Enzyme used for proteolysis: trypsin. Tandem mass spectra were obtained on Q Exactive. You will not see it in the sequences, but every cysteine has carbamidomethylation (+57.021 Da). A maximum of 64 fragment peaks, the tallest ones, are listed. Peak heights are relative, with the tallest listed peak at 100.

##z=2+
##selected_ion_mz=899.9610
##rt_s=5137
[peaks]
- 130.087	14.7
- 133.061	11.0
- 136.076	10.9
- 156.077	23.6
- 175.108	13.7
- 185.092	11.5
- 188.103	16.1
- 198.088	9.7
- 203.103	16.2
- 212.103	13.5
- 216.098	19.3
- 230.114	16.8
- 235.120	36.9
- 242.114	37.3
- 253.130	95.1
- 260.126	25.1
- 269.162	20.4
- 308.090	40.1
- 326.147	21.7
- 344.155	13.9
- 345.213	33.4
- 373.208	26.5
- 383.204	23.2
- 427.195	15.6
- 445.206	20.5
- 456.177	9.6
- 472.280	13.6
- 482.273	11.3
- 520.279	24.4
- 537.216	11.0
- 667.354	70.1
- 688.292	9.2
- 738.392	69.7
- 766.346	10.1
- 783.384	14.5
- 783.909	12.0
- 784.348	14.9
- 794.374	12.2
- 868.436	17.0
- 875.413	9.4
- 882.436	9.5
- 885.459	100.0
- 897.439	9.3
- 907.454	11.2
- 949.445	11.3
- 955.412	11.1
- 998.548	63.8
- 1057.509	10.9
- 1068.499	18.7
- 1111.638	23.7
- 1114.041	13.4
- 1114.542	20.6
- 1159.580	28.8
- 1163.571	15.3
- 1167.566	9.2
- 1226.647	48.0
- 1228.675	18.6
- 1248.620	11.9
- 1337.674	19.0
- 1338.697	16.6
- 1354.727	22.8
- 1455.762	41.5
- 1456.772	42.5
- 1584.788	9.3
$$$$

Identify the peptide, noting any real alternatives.
NTQTQDLLFAGQVNHL, 0.99

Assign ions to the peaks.
885.46 y8; 667.35 y6; 738.39 y7; 998.55 y9; 1226.65 y11; 1456.77 y13 M+1; 1455.76 y13; 1111.64 y10; 383.20 y3; 1354.73 y12; 326.15 b3-H2O; 445.21 b4; 269.16 y2; 216.10 b2; 868.44 y8-NH3; 230.11 int TQ; 188.10 a2; 427.20 b4-H2O; 784.35 b7-NH3; 344.16 b3; 212.10 int TQ-H2O; 482.27 y4; 198.09 b2-H2O; 897.44 b8-NH3; 688.29 b6

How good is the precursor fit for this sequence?
By calculation the m/z is 899.9578, which means an error of +3.6 ppm.

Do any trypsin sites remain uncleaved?
No.

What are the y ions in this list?
y2, y3, y4, y6, y7, y8, y9, y10, y11, y12 and y13.